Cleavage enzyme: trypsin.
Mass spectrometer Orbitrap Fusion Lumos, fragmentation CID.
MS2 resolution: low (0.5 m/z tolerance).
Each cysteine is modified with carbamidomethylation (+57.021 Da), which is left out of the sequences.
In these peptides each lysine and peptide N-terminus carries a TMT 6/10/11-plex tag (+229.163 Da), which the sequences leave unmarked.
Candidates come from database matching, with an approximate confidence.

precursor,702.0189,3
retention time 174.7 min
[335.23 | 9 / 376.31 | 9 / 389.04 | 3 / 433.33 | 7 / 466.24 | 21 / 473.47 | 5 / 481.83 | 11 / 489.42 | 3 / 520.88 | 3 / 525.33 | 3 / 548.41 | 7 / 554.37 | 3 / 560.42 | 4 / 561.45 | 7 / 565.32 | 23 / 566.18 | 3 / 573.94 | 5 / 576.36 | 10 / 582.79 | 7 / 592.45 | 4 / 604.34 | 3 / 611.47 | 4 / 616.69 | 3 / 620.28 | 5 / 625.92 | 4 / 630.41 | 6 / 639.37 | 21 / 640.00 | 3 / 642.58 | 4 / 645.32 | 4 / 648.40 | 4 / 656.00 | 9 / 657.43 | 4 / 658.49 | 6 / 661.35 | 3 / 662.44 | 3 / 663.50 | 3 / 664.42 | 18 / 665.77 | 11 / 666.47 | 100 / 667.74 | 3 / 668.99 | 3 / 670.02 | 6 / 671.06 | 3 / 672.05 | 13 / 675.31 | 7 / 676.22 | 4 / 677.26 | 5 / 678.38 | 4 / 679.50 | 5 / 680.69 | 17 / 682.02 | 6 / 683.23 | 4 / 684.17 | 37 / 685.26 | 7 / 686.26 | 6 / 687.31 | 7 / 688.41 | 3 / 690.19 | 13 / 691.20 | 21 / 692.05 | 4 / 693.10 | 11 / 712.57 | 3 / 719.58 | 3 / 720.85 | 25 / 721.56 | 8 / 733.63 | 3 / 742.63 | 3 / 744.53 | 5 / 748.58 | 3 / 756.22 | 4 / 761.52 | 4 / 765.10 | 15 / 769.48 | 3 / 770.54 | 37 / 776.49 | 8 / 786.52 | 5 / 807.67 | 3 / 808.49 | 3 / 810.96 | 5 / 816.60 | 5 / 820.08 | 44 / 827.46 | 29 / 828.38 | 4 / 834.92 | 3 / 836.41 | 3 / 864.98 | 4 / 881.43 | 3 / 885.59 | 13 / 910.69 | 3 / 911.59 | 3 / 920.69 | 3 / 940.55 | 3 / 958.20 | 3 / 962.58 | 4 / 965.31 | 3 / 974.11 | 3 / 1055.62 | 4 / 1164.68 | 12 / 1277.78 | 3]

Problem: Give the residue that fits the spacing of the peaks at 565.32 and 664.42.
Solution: Here the gap is 99.10, a match for valine (V) with its residue mass of 99.07.

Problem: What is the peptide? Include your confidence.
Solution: AFISGAGESDIYVVMCR
ID confidence: 0.99
Competing matches: none close

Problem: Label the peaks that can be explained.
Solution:
335.23: y2
466.24: y3
481.83: b8++
561.45: b3
565.32: y4
566.18: y4 isotope
639.37: b11++
648.40: b4
656.00: y11-H2O++
664.42: y5
720.85: b12++
770.54: b13++
776.49: b6
820.08: b14++
827.46: y6
828.38: y6 isotope
885.59: b15++
940.55: y7
962.58: b8
1055.62: y8
1164.68: b10
1277.78: b11